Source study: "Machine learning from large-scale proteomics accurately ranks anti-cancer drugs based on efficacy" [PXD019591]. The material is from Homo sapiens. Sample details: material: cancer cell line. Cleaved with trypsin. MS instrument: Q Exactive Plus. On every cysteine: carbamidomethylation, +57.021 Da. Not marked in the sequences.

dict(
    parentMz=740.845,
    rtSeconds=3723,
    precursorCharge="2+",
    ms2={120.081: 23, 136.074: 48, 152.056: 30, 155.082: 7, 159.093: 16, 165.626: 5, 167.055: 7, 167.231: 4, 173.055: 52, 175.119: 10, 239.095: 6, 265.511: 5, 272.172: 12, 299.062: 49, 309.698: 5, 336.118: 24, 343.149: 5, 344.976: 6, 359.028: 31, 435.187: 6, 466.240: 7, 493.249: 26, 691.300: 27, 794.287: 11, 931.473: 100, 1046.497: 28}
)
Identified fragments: 120.081 Imm-F; 136.074 Imm-Y; 173.055 b1; 175.119 y1; 336.118 b2; 435.187 b3; 466.240 y8++; 493.249 y4; 931.473 y8; 1046.497 y9
Sequences that fit: {"(carb)-EYVDPNNIFGNR": 0.90}
Chemical formula: C64H93N19O22; Calculated monoisotopic mass: 1479.6743 Da; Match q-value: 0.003; Taxon: Homo sapiens; Measured neutral mass: 1479.675 Da; Order not fixed by the main ion series: P5-I8, F9-N11